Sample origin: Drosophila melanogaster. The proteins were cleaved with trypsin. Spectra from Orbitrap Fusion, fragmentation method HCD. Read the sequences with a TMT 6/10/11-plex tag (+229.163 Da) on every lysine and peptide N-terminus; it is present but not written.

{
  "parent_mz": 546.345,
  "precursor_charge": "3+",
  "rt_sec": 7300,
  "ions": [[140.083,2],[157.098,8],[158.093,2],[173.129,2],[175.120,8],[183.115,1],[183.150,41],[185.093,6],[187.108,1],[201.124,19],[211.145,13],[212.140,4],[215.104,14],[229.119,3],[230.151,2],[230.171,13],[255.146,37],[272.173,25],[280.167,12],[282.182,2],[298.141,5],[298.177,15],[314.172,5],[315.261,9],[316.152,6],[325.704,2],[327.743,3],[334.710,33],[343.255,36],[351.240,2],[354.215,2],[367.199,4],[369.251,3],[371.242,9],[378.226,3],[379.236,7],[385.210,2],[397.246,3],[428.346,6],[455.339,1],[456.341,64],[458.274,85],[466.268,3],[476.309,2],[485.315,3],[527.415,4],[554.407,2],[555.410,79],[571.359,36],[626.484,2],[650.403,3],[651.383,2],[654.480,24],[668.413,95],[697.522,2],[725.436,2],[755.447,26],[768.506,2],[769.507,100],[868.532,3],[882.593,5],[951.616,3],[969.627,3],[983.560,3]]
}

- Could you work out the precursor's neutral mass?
  A neutral mass of 1636.013 Da follows from (m/z − 1.00728) × 3.

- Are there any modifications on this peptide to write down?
  No modifications to list.

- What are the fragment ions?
    175.120 y1+ +R
  272.173 y2+ +P
  371.242 y3+ +V
  458.274 y4+ +S
  571.359 y5+ +I
  668.413 y6+ +P
  334.710 y6++
  755.447 y7+ +S
  378.226 y7++
  868.532 y8+ +I
  983.560 y9+ +D
  343.255 b1+ +L
  456.341 b2+ +I
  555.410 b3+ +V
  654.480 b4+ +V
  769.507 b5+ +D
  882.593 b6+ +I
  969.627 b7+ +S
  158.093 y1-NH3+
  255.146 y2-NH3+
  354.215 y3-NH3+
  650.403 y6-H2O+
  651.383 y6-NH3+
  325.704 y6-H2O++
  951.616 b7-H2O+
  315.261 a1+
  428.346 a2+
  527.415 a3+
  626.484 a4+
  157.098 int SP-CO
  173.129 int IS-CO
  183.115 int IS-H2O
  183.150 int PI-CO
  185.093 int SP
  187.108 int SV
  201.124 int IS
  211.145 int PI
  215.104 int VD
  229.119 int DI
  280.167 int ISP-H2O
  298.141 int DIS-H2O
  298.177 int ISP
  314.172 int VVD
  316.152 int DIS
  385.210 int SPIS
  397.246 int PISV
  230.171 tag ion

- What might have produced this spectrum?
  LIVVDISPISVPR, firm, 99%

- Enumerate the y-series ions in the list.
  y1, y2, y3, y4, y5, y6, y7, y8 and y9.

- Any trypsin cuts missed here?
  No, none.

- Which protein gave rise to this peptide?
  sn-1-specific diacylglycerol lipase ABHD11 (CG2059-RA, C1C597), residues 149 to 161 (other genes whose proteins hold it: 2).